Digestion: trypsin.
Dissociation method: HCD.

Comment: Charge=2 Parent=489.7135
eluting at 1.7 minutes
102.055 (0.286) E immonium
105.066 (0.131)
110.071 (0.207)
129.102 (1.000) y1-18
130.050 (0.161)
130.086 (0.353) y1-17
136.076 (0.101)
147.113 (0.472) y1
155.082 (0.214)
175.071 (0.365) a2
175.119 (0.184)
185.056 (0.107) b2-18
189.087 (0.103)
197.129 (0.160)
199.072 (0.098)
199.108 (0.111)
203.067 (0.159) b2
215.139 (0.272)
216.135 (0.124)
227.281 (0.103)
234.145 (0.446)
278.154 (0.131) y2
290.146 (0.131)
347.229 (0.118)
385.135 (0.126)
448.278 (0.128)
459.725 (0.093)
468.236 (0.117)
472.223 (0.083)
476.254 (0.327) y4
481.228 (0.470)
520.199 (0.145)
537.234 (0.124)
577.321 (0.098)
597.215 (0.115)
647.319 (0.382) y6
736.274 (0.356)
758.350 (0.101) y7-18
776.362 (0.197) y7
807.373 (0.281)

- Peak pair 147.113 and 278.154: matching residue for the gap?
  A residue mass of 131.040, that of methionine (M), matches the observed gap of 131.041.

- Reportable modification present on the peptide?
  Nope.

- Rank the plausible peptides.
  DSEGNPTMK (prob. 99%)

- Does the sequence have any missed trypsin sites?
  None.

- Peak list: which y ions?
  y1, y2, y4, y6 and y7.

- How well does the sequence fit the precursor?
  With a calculated m/z of 489.7135, the error comes to 0.0 ppm.

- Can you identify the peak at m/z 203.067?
  m/z 203.067 is due to b2, that is, the first 2 residues (DS), charge 1+.